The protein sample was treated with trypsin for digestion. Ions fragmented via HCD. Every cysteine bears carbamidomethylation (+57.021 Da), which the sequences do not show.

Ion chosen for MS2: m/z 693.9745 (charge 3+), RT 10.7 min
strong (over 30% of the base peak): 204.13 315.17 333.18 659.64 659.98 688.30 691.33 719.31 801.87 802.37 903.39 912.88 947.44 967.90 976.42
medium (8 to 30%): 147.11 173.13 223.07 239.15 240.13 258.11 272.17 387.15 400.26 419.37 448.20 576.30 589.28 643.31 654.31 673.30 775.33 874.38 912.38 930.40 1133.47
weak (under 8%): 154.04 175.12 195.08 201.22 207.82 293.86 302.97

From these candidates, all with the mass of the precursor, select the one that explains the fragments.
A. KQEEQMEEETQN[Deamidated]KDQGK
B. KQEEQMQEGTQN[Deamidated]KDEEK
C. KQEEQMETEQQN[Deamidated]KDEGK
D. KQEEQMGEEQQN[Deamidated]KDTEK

Answer C: KQEEQMETEQQN[Deamidated]KDEGK. Matching b and y ions: 8 for A, 5 for B, 14 for C and 5 for D.

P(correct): 98%
Peak identities: y1 at 147.11; y2 at 204.13; y3 at 333.18; y4 at 448.20; y5 at 576.30; y6 at 691.33; y8 at 947.44; y12 2+ at 719.31; y15 2+ at 912.38; y16 2+ at 976.42; b5 at 643.31; b7 at 903.39; b9 at 1133.47; b14 2+ at 874.38; y3-H2O at 315.17; y7-NH3 at 802.37; y16-NH3 2+ at 967.90; b2-H2O at 239.15; b2-NH3 at 240.13; p-NH3 3+ at 688.30; internal QE at 258.11; internal QEE at 387.15